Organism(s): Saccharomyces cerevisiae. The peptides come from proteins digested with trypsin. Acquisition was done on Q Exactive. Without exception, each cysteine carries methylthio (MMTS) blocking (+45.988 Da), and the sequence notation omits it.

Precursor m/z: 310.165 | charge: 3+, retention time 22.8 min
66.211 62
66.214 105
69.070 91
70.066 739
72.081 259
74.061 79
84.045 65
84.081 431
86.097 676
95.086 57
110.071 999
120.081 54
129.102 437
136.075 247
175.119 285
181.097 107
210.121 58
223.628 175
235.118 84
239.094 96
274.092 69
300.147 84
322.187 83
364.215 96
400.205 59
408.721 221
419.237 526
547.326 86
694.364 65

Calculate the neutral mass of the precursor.
Applying (m/z − 1.00728) × 3 yields 927.473 Da.

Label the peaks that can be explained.
y1+ at 175.119; y2+ at 322.187; y3+ at 419.237; y3++ at 210.121; y4+ at 547.326; y5+ at 694.364; b2+ at 235.118; immonium P at 70.066; immonium K-NH3 at 84.081; immonium H at 110.071; immonium F at 120.081

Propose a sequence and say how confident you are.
{"HPM[+15.9949]KPFR": "near certain, 99%"}

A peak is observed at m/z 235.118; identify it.
The peak at m/z 235.118 is the ion b2+, which here means the first 2 residues (HP), charge 1+.

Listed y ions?
y1, y2, y3, y4 and y5.

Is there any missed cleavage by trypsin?
No.